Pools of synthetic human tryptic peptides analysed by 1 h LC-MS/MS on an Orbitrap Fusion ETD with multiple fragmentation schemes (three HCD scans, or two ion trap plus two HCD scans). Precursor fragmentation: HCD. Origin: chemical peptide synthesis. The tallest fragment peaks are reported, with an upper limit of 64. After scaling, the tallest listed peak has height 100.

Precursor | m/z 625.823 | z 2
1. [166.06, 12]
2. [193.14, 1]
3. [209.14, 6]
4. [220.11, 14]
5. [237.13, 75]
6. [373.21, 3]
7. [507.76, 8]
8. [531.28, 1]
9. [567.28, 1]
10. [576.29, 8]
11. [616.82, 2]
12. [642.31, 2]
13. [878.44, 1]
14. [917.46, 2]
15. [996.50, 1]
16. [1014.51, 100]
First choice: VHPSAVESAPEK
Assignment confidence: 0.90
Mods: none; Chemical formula: C54H87N15O19; Explained intensity: 89%; Bonds covered: 5 of 11; Residues the ladder does not order: S4-E7, S8-A9, P10-K12
Fragment matches:
1. [166.06, 12] "unknown"
2. [193.14, 1] "unknown"
3. [209.14, 6] "a2"
4. [220.11, 14] "unknown"
5. [237.13, 75] "b2"
6. [373.21, 3] "y3"
7. [507.76, 8] "y10++"
8. [531.28, 1] "y5"
9. [567.28, 1] "y11-H2O++"
10. [576.29, 8] "y11++"
11. [616.82, 2] "p-H2O++"
12. [642.31, 2] "y6-H2O"
13. [878.44, 1] "b9"
14. [917.46, 2] "y9"
15. [996.50, 1] "y10-H2O"
16. [1014.51, 100] "y10"